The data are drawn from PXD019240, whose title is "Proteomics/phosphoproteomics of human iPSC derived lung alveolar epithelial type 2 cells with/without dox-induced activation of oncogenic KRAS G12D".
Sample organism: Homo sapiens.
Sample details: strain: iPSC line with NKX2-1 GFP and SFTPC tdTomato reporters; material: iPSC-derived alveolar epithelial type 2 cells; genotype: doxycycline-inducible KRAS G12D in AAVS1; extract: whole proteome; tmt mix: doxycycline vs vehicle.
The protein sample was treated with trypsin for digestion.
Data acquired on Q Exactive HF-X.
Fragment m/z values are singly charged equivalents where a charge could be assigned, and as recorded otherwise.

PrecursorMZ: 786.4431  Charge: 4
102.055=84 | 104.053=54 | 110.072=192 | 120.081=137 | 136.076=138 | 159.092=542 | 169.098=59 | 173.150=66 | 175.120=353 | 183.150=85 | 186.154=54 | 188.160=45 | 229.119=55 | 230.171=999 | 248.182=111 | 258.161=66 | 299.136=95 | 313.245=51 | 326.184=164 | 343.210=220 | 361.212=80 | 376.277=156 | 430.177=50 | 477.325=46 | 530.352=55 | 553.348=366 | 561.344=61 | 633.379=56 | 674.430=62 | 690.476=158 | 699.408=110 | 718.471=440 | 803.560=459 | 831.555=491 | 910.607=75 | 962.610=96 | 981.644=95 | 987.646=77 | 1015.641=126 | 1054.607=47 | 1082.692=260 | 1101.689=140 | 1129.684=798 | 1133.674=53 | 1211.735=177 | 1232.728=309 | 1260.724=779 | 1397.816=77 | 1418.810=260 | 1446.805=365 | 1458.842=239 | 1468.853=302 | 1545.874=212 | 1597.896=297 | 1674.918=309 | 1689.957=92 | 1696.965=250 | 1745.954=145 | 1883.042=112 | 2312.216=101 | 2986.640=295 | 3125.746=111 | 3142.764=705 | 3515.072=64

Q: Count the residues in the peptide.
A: It has 21 residues.

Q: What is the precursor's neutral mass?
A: Subtract 1.00728 from the m/z and multiply the result by 4: 3141.743 Da.

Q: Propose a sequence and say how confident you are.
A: [+229.1629]-MK[+229.1629]IPSNMWVEAWETAK[+229.1629]PIPAR
P(correct): 0.99
Also possible: -

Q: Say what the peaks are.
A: 102.06: E immonium | 104.05: M immonium | 159.09: W immonium | 169.10: internal PA | 175.12: y1 | 229.12: internal VE | 230.17: tag ion | 299.14: internal PSN | 326.18: y3-NH3 | 343.21: y3 | 361.21: b1 | 430.18: internal PSNM | 530.35: internal TAK[+229.1629] | 553.35: y5 | 690.48: a2 | 699.41: y10^2 | 718.47: b2 | 803.56: a3 | 831.56: b3 | 910.61: y6 | 981.64: y7 | 987.65: a5 | 1015.64: b5 | 1082.69: y8 | 1101.69: a6 | 1129.68: b6 | 1211.74: y9 | 1232.73: a7 | 1260.72: b7 | 1397.82: y10 | 1418.81: a8 | 1446.81: b8 | 1468.85: y11 | 1545.87: b9 | 1597.90: y12 | 1674.92: b10 | 1696.97: y13 | 1745.95: b11 | 1883.04: y14 | 2312.22: y18 | 3142.76: prec